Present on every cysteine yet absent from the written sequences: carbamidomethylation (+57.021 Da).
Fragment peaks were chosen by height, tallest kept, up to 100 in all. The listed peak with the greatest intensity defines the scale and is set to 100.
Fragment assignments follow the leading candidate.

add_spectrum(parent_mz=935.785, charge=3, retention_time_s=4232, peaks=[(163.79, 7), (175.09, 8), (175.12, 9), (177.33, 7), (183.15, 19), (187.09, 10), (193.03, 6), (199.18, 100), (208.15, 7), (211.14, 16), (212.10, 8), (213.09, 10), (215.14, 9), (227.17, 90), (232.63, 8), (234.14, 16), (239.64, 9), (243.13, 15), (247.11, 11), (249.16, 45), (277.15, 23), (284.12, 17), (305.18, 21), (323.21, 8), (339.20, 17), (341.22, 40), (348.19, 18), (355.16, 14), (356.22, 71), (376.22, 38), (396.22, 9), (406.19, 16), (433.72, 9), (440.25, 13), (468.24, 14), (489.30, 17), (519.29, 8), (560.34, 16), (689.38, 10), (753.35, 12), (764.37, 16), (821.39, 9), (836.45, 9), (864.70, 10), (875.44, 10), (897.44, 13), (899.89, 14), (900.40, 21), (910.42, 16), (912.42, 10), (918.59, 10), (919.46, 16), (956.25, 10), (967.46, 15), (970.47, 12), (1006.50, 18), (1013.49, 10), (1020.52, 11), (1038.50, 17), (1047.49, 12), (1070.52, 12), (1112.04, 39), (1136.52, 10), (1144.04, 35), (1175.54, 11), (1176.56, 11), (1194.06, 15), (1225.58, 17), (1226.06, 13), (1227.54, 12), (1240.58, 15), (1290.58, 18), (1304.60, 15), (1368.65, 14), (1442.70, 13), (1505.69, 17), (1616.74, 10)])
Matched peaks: 199.18 (a2), 227.17 (b2), 234.14 (y2), 284.12 (internal-PDA), 305.18 (y3), 355.16 (internal-PDAA), 356.22 (b3), 376.22 (y4), 406.19 (internal-LEY), 468.24 (internal-PDAAL), 489.30 (y5), 560.34 (y6), 689.38 (y7), 753.35 (y13^2+), 836.45 (y8), 910.42 (y15^2+), 1112.04 (y20-CH4SO^2+), 1144.04 (y20^2+), 1225.58 (y21^2+), 1240.58 (y11), 1368.65 (y12), 1505.69 (y13), 1616.74 (y14-NH3)
Proposed sequence: LLEYPDAALWQHQQEM[Oxidation]FEAIAASK, secure, 99%
Molecular formula: C127H189N31O39S
Monoisotopic mass: 2804.3480 Da
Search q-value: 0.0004

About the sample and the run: Digestion enzyme: trypsin. Instrument: Orbitrap Fusion Lumos (fragmentation by HCD).